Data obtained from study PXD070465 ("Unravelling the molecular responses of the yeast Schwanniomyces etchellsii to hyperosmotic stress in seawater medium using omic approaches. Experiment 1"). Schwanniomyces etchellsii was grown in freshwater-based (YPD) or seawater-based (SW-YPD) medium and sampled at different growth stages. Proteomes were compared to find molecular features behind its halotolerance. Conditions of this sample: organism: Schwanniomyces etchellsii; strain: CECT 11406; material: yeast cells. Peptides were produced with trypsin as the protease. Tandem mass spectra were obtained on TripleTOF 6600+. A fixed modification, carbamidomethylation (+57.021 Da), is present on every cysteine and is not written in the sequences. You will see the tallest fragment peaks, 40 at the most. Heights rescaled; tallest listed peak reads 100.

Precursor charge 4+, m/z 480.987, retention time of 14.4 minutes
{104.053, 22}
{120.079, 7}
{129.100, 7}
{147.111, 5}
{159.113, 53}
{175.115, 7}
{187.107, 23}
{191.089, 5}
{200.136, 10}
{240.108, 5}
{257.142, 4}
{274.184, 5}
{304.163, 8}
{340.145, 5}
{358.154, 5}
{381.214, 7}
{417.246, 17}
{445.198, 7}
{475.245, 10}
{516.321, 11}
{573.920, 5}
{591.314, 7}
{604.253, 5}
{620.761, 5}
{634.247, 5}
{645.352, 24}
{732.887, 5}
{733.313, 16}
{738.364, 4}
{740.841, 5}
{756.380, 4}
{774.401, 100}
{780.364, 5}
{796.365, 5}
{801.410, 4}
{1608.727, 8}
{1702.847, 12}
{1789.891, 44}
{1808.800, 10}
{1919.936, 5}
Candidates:
- MSTHFHGLKEGDTVSFK 90%
Molecular formula: C85H129N23O26S
Monoisotopic mass: 1919.9200 Da
Explained intensity: 22%
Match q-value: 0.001
Order taken from the database: H6-V14, S15-F16
Interpreted peaks:
147.111: y1
381.214: y3
732.887: y13++
801.410: y14++
1702.847: y15
1789.891: y16
604.253: b5
104.053: imm(M)
120.079: imm(F)